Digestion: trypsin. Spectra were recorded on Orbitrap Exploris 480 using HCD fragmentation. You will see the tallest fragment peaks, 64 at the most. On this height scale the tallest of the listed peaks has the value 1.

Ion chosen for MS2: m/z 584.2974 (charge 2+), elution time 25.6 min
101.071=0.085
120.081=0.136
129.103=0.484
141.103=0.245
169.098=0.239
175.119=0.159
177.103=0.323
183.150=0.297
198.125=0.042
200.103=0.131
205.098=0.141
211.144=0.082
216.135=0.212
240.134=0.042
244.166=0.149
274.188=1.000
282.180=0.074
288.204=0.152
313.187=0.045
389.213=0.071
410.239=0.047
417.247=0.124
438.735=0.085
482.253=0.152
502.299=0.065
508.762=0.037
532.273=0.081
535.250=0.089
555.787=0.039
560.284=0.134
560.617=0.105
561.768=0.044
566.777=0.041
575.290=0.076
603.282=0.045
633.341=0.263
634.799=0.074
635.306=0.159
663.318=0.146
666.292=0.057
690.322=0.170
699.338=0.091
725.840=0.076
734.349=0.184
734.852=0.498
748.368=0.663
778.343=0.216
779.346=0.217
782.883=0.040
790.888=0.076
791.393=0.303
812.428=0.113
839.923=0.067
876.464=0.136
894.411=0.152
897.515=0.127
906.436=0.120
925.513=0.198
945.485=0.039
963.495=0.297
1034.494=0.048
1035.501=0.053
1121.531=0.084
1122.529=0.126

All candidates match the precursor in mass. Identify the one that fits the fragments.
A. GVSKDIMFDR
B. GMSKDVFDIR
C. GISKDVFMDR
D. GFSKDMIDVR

D, GFSKDMIDVR. b and y ions that find a matching peak: 2 for A, 3 for B, 2 for C and 15 for D.

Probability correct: 99%
Identified fragments: 274.188 y2; 748.368 y6; 177.103 a2; 963.495 y8; 633.341 y5; 175.119 y1; 482.253 y8²⁺; 894.411 b8; 205.098 b2; 120.081 immonium F; 876.464 y7; 535.250 b5; 438.735 y7²⁺; 575.290 prec-H2O²⁺; 389.213 y3; 502.299 y4; 666.292 b6; 945.485 y8-H2O; 555.787 y9²⁺